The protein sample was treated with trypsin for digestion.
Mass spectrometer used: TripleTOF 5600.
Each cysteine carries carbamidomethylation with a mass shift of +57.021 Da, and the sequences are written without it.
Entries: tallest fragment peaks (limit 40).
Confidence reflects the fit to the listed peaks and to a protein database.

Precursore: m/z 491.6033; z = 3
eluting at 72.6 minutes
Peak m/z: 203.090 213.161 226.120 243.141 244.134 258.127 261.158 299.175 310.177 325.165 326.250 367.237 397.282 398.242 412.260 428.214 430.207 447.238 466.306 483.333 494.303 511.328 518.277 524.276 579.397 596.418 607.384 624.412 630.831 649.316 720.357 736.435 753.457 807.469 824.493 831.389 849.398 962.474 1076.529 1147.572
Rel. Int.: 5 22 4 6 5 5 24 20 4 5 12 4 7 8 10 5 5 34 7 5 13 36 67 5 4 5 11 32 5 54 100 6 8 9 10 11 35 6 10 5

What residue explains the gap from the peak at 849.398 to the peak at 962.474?
The match is leucine or isoleucine (L/I): gap 113.076, residue mass 113.084.

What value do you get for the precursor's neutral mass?
1471.788 Da, the result of (m/z minus 1.00728) times 3.

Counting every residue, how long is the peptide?
13 residues long.

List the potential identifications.
  VILANLEAMAWNK	very high

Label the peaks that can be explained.
m/z 261.158: y_2
m/z 447.238: y_3
m/z 518.277: y_4
m/z 649.316: y_5
m/z 325.165: y_5(2+)
m/z 720.357: y_6
m/z 849.398: y_7
m/z 962.474: y_8
m/z 1076.529: y_9
m/z 1147.572: y_10
m/z 630.831: y_11(2+)
m/z 213.161: b_2
m/z 326.250: b_3
m/z 397.282: b_4
m/z 511.328: b_5
m/z 624.412: b_6
m/z 753.457: b_7
m/z 824.493: b_8
m/z 244.134: y_2-NH3
m/z 430.207: y_3-NH3
m/z 831.389: y_7-H2O
m/z 494.303: b_5-NH3
m/z 607.384: b_6-NH3
m/z 736.435: b_7-NH3
m/z 807.469: b_8-NH3
m/z 483.333: a_5
m/z 596.418: a_6
m/z 258.127: int(AW)
m/z 299.175: int(LAN)
m/z 412.260: int(ILAN)
m/z 428.214: int(ANLE)

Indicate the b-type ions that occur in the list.
b2, b3, b4, b5, b6, b7 and b8.